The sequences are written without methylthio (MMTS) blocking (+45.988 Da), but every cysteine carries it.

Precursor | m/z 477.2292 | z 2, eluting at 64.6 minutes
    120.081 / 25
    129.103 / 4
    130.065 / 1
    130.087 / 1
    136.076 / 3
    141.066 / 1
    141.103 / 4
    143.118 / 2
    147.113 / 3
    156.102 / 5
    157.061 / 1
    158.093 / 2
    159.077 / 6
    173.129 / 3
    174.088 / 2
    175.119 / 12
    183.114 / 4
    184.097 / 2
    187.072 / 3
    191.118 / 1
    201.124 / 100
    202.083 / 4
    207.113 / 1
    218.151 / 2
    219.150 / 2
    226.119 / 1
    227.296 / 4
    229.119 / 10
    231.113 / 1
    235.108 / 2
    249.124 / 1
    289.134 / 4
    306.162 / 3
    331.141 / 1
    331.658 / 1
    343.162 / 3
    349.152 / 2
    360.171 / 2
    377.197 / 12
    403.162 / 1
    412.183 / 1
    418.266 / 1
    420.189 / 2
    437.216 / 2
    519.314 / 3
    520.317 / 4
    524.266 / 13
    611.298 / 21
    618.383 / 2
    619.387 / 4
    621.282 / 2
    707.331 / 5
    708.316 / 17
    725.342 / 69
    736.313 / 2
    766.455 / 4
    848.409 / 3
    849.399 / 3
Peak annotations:
175.119	y1
306.162	y2
377.197	y3
524.266	y4
611.298	y5
725.342	y6
229.119	b2
343.162	b3
158.093	y1-NH3
289.134	y2-NH3
360.171	y3-NH3
707.331	y6-H2O
708.316	y6-NH3
412.183	b4-H2O
201.124	a2
174.088	int(NS-CO)
202.083	int(NS)
207.113	int(SF-CO)
235.108	int(SF)
331.141	int(NSF-H2O)
349.152	int(NSF)
420.189	int(NSFA)
120.081	imm. F
Sequence: DINSFAMR
Est. probability: 99%
Calculated mass: 952.4437 Da
Error: +0.2 ppm
Share of listed intensity explained: 78%
Bonds covered: 6 of 7
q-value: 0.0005
Residues whose order the peaks leave open: D1-I2

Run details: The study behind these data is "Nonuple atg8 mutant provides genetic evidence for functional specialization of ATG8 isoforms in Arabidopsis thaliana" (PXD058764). Origin (species): Arabidopsis thaliana. Conditions of this sample: strain: Col-0; material: seedlings, 7-day-old; extract: streptavidin pull-down of biotinylated proteins, on-bead trypsin digest. Digestion of the proteins employed trypsin. The spectra come from Orbitrap Exploris 480, and fragmentation was by HCD.